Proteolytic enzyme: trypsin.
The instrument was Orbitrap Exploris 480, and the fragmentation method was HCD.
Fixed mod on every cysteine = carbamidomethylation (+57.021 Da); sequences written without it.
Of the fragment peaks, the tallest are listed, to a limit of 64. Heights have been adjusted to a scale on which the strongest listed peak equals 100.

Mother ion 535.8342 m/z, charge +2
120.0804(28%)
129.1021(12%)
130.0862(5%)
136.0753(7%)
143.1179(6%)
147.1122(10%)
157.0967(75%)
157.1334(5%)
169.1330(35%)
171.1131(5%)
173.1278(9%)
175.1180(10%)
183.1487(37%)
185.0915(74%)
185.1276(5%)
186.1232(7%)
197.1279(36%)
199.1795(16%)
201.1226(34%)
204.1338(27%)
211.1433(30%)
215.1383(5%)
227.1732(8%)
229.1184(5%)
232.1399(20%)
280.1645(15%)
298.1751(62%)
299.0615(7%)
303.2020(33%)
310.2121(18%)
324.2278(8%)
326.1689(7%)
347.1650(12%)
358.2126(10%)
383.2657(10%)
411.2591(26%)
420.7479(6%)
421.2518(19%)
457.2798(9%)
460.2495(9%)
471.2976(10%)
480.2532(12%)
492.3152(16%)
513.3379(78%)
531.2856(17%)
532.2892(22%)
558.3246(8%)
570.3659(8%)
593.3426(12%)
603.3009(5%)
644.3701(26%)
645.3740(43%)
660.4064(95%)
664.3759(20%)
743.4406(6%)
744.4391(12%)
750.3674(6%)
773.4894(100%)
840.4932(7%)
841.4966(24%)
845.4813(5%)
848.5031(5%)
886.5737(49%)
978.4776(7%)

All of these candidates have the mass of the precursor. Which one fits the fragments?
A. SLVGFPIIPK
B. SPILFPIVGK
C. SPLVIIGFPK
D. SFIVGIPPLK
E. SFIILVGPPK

B. Looking at matched b and y ions, we get 3 for A, 12 for B, 6 for C, 2 for D and 2 for E.

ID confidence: 99%
Labelled peaks: 773.4894 y7 | 660.4064 y6 | 513.3379 y5 | 157.0967 a2 | 185.0915 b2 | 298.1751 b3 | 886.5737 y8 | 183.1487 internal PI-CO | 303.2020 y3 | 211.1433 internal PI | 120.0804 imm(F) | 204.1338 y2 | 411.2591 b4 | 310.2121 internal PIV | 492.3152 y9^2 | 199.1795 internal IL-CO | 280.1645 b3-H2O | 129.1021 y1-H2O | 147.1122 y1 | 358.2126 internal LFP | 471.2976 internal PILF | 383.2657 a4 | 457.2798 internal FPIV | 324.2278 internal PIL | 227.1732 internal IL | 558.3246 b5 | 186.1232 y2-H2O | 130.0862 y1-NH3